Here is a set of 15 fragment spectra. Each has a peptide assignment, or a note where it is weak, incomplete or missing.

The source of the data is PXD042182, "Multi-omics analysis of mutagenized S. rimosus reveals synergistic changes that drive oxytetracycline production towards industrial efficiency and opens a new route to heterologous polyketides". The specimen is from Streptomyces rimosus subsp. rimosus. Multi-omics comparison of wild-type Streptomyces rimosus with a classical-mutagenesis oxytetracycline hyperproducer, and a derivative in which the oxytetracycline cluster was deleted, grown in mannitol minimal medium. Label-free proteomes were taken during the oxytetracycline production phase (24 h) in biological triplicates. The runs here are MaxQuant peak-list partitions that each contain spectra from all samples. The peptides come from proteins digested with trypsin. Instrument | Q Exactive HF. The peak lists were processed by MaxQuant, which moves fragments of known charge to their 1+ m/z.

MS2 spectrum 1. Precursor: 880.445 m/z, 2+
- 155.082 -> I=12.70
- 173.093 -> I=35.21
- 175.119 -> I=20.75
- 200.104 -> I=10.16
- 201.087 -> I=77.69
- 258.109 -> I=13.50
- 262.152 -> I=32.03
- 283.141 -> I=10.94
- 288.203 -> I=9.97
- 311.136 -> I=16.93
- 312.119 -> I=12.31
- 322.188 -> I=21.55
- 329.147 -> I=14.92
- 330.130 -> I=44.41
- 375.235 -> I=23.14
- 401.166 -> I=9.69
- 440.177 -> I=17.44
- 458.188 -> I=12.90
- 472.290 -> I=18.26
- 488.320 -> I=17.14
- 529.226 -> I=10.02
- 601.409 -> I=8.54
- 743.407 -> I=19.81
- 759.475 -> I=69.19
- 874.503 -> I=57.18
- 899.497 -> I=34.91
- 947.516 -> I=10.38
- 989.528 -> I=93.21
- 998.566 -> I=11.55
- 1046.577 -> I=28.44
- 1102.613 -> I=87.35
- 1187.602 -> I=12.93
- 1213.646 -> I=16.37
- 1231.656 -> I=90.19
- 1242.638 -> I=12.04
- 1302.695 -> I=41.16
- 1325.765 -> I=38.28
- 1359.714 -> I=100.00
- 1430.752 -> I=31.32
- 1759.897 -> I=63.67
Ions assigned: y1 175.12 | y10 1102.61 | y11 1231.66 | y12 1302.70 | b2 201.09 | b3 329.15 | b4 458.19 | b5 529.23 | y11-H2O 1213.65 | b3-H2O 311.14 | b3-NH3 312.12 | b4-H2O 440.18 | a2 173.09 | internal EAE 330.13 | internal EAEA 401.17
Interpretation: EAQEAEAKLKAESAER, probability 0.35; or EAQEEAAKLKAESAER, probability 0.35

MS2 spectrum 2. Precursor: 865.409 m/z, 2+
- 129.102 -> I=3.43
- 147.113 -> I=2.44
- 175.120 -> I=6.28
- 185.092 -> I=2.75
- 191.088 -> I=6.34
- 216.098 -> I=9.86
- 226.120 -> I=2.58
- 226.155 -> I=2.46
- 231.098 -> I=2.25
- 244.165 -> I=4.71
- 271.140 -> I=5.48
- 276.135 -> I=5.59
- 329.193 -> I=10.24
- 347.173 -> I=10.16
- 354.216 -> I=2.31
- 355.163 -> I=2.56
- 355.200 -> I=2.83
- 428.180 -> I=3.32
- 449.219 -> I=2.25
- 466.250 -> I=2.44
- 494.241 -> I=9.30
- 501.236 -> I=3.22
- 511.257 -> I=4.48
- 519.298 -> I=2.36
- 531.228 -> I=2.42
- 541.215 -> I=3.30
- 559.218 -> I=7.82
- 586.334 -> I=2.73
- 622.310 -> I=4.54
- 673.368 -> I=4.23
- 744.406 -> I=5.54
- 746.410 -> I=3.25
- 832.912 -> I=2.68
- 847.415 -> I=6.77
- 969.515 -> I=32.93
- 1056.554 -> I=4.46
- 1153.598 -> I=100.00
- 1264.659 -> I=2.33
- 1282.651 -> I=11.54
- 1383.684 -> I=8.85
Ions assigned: none made
Interpretation: none found

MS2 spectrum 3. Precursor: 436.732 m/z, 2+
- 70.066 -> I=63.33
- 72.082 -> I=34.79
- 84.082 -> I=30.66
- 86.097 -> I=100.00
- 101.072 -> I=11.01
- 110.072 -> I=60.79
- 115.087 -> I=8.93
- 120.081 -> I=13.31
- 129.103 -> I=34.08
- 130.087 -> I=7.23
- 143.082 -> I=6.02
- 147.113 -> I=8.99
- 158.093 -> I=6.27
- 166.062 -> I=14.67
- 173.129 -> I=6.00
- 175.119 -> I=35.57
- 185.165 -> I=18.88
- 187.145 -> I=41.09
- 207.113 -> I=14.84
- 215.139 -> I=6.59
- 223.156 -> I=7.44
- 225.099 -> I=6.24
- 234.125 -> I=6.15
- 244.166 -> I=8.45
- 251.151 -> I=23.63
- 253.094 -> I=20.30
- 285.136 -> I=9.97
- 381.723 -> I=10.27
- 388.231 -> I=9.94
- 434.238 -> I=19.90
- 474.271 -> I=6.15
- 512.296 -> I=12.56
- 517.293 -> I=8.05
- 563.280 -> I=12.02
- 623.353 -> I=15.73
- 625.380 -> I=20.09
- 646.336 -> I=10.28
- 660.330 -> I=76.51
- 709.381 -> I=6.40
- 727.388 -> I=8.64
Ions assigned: y1 175.12 | y4 388.23 | y1-NH3 158.09 | Imm-L/I 86.10 | Imm-Q 101.07
Interpretation: GGLEQAAAR, probability 0.45

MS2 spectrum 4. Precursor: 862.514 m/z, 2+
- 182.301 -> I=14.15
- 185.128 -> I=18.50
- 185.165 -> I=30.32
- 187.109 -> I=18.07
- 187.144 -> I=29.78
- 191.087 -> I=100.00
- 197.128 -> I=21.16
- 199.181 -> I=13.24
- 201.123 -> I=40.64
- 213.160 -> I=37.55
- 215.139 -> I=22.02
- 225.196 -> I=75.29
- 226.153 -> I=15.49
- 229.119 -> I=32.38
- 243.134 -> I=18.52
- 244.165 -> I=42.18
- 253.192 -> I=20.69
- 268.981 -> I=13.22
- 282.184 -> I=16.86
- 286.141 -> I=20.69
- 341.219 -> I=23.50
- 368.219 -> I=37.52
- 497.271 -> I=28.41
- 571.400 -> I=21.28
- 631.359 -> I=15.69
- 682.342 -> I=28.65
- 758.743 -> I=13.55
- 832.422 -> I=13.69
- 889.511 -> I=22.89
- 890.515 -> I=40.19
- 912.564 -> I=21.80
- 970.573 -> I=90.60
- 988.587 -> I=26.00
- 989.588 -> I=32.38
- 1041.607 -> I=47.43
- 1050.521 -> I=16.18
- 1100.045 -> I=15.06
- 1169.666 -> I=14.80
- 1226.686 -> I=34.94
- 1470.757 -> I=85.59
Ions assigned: none made
Interpretation: no peptide assigned

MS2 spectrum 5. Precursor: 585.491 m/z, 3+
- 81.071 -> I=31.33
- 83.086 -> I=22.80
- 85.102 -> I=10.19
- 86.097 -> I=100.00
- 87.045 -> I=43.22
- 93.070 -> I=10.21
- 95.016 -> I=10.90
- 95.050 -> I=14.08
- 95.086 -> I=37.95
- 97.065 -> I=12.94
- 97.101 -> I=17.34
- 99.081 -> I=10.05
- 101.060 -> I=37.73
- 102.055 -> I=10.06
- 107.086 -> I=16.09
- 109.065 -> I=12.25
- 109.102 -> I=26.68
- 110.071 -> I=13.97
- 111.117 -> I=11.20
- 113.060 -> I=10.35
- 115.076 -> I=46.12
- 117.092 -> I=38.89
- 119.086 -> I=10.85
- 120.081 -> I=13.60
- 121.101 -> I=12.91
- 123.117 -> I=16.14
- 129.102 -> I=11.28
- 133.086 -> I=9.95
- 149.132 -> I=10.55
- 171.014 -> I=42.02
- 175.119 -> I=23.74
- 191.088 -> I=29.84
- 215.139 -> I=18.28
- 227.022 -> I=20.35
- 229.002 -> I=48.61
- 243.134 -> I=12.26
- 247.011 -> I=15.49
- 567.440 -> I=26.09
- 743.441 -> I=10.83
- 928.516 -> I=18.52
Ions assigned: none made
Interpretation: unknown

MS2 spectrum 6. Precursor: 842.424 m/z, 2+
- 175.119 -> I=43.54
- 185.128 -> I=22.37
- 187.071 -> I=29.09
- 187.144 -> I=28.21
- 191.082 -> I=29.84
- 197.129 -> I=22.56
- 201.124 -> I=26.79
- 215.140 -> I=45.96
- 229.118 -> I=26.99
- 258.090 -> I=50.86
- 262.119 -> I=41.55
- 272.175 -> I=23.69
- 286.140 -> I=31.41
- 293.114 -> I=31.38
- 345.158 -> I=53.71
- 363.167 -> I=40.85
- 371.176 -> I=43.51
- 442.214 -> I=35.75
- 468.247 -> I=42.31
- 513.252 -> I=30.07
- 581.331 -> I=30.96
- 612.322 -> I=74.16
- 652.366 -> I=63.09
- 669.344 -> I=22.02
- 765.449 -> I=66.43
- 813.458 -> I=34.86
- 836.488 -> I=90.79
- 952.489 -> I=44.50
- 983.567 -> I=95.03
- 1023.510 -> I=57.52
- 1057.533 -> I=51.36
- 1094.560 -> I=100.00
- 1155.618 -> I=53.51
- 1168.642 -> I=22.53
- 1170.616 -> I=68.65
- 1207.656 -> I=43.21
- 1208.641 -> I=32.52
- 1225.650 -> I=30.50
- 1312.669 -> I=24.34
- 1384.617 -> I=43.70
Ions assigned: none made
Interpretation: no peptide assigned

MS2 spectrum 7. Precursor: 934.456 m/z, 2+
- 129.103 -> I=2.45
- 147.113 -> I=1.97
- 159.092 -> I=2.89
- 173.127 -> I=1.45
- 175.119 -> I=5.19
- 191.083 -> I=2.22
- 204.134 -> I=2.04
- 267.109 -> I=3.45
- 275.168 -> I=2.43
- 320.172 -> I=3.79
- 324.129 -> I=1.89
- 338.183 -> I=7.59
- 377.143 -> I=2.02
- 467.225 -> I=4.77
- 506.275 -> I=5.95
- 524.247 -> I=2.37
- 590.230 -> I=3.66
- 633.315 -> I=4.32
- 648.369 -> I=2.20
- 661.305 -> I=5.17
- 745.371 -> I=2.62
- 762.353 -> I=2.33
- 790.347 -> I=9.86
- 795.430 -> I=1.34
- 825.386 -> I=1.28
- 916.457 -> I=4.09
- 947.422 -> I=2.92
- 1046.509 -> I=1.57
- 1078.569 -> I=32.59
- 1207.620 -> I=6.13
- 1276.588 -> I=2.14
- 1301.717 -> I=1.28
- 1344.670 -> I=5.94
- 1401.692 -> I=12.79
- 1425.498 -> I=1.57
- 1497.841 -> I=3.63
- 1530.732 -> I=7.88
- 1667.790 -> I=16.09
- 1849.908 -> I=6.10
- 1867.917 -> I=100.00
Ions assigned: none made
Interpretation: no reliable match

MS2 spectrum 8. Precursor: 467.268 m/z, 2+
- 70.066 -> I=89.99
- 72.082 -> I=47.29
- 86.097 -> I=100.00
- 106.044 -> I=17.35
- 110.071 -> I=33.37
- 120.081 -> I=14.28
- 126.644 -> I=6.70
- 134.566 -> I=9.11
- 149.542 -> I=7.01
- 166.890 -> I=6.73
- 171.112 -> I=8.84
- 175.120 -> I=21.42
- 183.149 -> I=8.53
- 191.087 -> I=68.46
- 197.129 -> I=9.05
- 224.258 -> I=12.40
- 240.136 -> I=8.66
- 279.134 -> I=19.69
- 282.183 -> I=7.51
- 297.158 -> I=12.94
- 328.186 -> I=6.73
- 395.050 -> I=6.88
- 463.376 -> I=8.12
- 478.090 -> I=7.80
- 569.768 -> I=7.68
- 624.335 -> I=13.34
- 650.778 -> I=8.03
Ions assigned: none made
Interpretation: none found

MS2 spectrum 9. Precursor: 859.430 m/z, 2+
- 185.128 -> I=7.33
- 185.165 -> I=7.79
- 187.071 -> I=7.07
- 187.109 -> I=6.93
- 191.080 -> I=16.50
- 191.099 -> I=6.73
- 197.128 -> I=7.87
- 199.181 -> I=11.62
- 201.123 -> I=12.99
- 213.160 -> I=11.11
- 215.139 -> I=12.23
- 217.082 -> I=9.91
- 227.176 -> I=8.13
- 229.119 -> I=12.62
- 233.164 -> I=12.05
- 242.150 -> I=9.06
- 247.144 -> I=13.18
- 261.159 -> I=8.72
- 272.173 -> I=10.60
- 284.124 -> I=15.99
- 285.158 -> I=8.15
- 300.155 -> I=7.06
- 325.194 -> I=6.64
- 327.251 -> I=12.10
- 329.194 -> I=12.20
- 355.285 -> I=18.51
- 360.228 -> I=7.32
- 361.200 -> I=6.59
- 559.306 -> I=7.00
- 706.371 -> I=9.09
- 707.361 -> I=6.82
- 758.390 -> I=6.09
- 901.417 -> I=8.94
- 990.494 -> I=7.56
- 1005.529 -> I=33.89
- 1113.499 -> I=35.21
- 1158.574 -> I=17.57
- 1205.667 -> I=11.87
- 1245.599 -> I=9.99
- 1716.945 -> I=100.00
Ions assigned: none made
Interpretation: unidentified

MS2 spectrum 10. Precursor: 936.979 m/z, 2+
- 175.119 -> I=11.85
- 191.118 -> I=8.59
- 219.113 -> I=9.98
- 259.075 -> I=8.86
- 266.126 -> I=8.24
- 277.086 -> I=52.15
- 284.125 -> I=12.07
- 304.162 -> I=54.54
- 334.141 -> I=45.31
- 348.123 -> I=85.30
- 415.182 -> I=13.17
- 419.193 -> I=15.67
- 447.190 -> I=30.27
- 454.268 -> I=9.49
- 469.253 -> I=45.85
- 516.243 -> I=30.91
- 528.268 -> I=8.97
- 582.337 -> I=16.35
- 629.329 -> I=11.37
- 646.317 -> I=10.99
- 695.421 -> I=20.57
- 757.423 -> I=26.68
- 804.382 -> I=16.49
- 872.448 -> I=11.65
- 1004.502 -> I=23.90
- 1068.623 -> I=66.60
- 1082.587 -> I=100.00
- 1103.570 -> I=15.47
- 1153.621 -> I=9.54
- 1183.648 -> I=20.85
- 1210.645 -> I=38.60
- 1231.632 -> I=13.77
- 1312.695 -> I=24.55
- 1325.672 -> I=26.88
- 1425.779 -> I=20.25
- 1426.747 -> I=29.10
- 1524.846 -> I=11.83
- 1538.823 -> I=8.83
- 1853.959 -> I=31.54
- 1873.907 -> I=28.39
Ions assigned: none made
Interpretation: no confident match

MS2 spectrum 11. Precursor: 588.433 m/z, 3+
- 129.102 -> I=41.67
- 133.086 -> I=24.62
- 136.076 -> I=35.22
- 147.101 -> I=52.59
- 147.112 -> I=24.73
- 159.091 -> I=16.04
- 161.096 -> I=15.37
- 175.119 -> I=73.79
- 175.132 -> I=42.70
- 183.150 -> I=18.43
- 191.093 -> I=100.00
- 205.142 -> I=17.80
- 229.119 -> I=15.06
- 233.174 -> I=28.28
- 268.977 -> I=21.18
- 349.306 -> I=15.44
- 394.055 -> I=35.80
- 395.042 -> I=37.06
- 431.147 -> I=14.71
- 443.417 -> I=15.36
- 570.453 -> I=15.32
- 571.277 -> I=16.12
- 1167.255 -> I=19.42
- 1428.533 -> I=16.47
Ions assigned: none made
Interpretation: not identified

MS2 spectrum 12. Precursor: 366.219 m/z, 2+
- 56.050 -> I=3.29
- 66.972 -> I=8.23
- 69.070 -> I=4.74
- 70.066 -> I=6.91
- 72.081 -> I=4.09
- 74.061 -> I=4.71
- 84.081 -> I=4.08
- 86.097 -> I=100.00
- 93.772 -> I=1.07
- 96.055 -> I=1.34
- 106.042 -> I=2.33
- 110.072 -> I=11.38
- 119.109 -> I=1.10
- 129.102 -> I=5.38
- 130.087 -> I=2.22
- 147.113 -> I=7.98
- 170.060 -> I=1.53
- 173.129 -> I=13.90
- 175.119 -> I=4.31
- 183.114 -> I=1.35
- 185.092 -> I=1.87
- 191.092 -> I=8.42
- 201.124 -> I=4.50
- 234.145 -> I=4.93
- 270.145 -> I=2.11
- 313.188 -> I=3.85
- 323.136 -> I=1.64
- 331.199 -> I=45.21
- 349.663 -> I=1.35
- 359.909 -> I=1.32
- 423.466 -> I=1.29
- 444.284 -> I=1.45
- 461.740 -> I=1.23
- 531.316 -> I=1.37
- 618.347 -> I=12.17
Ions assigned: y1 147.11 | y2 234.15 | y3 331.20 | y4 444.28 | y5 531.32 | y6 618.35 | b2 201.12 | y1-H2O 129.10 | y1-NH3 130.09 | y3-H2O 313.19 | b2-H2O 183.11 | b3-H2O 270.15 | a2 173.13 | internal PS 185.09 | Imm-P 70.07 | Imm-K-NH3 84.08 | Imm-L/I 86.10
Interpretation: ISSIPSK, probability 0.98
Cleavages seen: 6 of 6 | Organism: Streptomyces rimosus

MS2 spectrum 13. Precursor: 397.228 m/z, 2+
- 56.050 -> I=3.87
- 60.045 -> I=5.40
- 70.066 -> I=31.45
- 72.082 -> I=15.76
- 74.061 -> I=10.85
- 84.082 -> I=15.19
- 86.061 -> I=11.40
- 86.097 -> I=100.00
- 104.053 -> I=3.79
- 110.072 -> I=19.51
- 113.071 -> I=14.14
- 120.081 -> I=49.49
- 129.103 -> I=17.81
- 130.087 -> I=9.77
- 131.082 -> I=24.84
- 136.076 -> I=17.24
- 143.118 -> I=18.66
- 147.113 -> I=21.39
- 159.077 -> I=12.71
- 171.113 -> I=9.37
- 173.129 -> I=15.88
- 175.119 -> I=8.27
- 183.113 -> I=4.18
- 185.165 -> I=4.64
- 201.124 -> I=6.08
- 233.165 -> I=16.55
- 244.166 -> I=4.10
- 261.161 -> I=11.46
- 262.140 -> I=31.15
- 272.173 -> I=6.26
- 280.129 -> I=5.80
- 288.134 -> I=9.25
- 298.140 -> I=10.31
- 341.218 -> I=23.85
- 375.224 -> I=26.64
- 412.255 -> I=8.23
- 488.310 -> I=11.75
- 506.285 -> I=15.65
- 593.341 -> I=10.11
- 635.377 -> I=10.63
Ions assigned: y1 147.11 | y2 262.14 | y3 375.22 | y4 488.31 | y5 635.38 | b2 159.08 | y1-H2O 129.10 | y1-NH3 130.09 | b3-H2O 288.13 | a2 131.08 | internal FI-CO 233.17 | internal FI 261.16 | Imm-T 74.06 | Imm-K-NH3 84.08 | Imm-L/I 86.10 | Imm-F 120.08
Interpretation: GTFIIDK, probability 0.90
Cleavages seen: 5 of 6 | Organism: Streptomyces rimosus

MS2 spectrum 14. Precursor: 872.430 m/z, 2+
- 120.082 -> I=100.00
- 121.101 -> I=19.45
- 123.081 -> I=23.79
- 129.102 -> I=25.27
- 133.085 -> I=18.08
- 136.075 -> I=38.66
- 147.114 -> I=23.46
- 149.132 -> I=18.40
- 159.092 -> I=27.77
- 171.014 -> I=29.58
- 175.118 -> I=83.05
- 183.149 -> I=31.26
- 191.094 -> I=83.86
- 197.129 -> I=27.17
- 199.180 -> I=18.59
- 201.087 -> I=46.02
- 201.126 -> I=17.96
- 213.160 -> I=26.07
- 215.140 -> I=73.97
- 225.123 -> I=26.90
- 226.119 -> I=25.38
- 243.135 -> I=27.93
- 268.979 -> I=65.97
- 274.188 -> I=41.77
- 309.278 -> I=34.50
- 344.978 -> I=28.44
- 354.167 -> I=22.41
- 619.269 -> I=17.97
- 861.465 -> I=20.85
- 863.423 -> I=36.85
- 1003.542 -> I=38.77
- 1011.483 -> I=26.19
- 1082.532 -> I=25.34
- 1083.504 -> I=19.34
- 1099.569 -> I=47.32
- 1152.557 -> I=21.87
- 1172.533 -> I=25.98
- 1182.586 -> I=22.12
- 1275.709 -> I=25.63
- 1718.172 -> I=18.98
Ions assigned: none made
Interpretation: not identified

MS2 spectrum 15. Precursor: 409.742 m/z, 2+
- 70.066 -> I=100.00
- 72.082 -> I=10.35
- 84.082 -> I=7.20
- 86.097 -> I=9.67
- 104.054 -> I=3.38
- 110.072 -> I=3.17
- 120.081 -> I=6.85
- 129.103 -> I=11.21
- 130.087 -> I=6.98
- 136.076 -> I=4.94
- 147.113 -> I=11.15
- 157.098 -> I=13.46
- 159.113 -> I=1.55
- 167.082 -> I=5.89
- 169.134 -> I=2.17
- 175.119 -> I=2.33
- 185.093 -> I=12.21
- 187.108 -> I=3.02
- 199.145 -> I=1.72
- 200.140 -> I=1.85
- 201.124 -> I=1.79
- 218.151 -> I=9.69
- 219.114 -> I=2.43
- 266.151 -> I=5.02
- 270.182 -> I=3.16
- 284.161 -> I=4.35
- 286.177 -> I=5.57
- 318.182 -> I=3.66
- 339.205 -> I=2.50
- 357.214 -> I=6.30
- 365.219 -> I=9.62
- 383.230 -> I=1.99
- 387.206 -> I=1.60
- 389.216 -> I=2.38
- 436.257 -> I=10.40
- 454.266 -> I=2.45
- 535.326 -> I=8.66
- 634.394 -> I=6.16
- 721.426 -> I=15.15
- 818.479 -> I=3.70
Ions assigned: none made
Interpretation: no confident match